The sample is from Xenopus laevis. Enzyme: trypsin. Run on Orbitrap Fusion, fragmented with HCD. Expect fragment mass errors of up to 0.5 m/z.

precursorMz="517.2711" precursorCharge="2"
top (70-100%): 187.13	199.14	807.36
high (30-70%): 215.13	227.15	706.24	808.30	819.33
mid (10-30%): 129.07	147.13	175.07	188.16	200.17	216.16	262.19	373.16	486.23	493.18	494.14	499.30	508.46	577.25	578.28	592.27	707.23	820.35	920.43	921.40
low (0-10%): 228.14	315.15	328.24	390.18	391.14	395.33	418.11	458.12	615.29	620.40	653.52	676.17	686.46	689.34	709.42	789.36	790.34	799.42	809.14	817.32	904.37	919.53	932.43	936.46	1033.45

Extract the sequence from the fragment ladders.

Neutral mass 1032.528 Da (precursor m/z 517.2711, 2+).

y ladder from the C-terminus, baseline water + proton = 19.018:
y1 147.13: +128.11 = K/Q
y2 262.19: +115.06 = D
y3 390.18: +127.99 = K/Q
y4 493.18: +103.00 = C
y5 592.27: +99.09 = V
y6 706.24: +113.97 = N
y7 807.36: +101.12 = T
y8 920.43: +113.07 = L/I
Step from the final y ion to the whole peptide (MH+): 113.10 = L/I

Here is the b series, read from the N-terminus and starting from a proton (1.007):
b2 227.15: +226.14 = a gap that fits E + P, or L/I + L/I (order open)
b3 328.24: +101.09 = T

So the match is LITNVCQDK, and its mass works out to 1032.527 Da. Caveat: nothing in these steps tells L from I or K from Q.

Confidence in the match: 99%
Annotation: 147.13 is y1; 262.19 is y2; 390.18 is y3; 493.18 is y4; 592.27 is y5; 706.24 is y6; 807.36 is y7; 920.43 is y8; 227.15 is b2; 328.24 is b3; 129.07 is y1-H2O; 373.16 is y3-NH3; 689.34 is y6-NH3; 789.36 is y7-H2O; 790.34 is y7-NH3; 395.33 is y7-H2O^2; 199.14 is a2; 508.46 is p-H2O^2; 494.14 is y4+i; 707.23 is y6+i; 808.30 is y7+i